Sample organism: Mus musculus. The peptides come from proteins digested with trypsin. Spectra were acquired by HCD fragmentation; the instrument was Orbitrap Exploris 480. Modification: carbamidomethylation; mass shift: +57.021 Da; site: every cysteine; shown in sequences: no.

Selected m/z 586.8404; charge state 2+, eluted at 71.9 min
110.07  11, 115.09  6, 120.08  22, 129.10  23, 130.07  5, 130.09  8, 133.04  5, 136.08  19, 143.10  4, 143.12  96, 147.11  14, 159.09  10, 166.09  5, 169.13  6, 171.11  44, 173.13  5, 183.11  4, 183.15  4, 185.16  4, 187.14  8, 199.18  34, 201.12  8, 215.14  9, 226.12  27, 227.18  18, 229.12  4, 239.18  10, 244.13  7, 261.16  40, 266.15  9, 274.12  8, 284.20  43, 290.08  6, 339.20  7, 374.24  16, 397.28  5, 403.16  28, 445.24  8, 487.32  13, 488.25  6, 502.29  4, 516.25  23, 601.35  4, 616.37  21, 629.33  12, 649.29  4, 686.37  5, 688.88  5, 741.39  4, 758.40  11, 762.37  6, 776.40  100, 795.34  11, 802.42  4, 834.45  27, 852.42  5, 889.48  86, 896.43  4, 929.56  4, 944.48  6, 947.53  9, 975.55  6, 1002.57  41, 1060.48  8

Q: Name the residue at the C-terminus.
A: K, lysine.

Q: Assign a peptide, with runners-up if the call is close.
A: GIILCELINK
Conf.: 99%
Next best: none

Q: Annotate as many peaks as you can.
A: 129.10 = y1-H2O | 130.09 = y1-NH3 | 133.04 = imm. C(cam) | 143.12 = a2 | 147.11 = y1 | 171.11 = b2 | 199.18 = int. II-CO | 227.18 = int. II | 244.13 = y2-NH3 | 261.16 = y2 | 274.12 = int. LC | 284.20 = b3 | 290.08 = int. CE | 374.24 = y3 | 397.28 = b4 | 403.16 = int. LCE | 445.24 = y7(2+) | 487.32 = y4 | 516.25 = int. ILCE | 616.37 = y5 | 776.40 = y6 | 889.48 = y7 | 1002.57 = y8